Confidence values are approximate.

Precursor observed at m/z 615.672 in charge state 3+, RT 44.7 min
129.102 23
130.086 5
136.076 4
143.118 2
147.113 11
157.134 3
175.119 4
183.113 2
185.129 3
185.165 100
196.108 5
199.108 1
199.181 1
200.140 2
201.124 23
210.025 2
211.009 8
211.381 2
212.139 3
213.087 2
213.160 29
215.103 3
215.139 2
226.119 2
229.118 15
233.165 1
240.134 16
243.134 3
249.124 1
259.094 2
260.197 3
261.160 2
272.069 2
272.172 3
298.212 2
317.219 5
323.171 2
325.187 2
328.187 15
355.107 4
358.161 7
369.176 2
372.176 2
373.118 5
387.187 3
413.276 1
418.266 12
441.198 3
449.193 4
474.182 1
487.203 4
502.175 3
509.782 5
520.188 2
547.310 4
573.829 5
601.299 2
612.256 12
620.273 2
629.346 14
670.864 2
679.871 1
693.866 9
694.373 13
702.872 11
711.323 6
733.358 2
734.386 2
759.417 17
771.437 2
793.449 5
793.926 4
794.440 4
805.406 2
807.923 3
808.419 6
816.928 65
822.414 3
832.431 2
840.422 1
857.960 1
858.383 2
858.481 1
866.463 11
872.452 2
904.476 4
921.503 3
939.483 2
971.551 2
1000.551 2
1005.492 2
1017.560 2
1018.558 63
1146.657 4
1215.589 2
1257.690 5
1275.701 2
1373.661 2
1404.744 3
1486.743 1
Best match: LVDLET[Formyl]KPQVFETGIK (strong, 90%)
Modified residues: formylation on T6 | Formula: C84H137N19O27 | Calculated mass: 1843.9931 Da | Bond coverage: 15 of 15 | Source protein: ATP synthase subunit beta (atpD, P26527) | Neutral mass: 1843.994 Da
Fragment matches: 147.113 = y1 +K; 260.197 = y2 +I; 317.219 = y3 +G; 418.266 = y4 +T; 547.310 = y5 +E; 694.373 = y6 +F; 793.449 = y7 +V; 921.503 = y8 +Q; 1018.558 = y9 +P; 509.782 = y9^2; 1146.657 = y10 +K; 573.829 = y10^2; 1275.701 = y11 +T[Formyl]; 1404.744 = y12 +E; 702.872 = y12^2; 759.417 = y13^2 +L; 816.928 = y14^2 +D; 866.463 = y15^2 +V; 213.160 = b2 +LV; 328.187 = b3 +D; 129.102 = y1-H2O; 130.086 = y1-NH3; 201.124 = y4-NH3^2; 904.476 = y8-NH3; 1000.551 = y9-H2O; 1257.690 = y11-H2O; 629.346 = y11-H2O^2; 693.866 = y12-H2O^2; 807.923 = y14-H2O^2; 808.419 = y14-NH3^2; 185.165 = a2; 215.103 = internal-VD; 215.139 = internal-LE-CO; 226.119 = internal-PQ; 229.118 = internal-DL; 243.134 = internal-LE; 259.094 = internal-ET[Formyl]; 325.187 = internal-PQV; 358.161 = internal-DLE; 369.176 = internal-ET[Formyl]K-H2O; 372.176 = internal-LET[Formyl]; 387.187 = internal-ET[Formyl]K; 487.203 = internal-DLET[Formyl]; 601.299 = internal-PQVFE

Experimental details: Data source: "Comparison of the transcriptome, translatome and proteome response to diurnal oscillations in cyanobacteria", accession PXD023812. Source species: Synechocystis sp. PCC 6803 substr. GT-I. Conditions of this sample: strain: PCC 6803 substrain GT-I; material: cells; medium: BG-11; setting: turbidostat photobioreactor, artificial day-night light regime, 7% CO2. Enzymatic digestion was performed using trypsin. The spectra come from Q Exactive HF, and fragmentation was by HCD.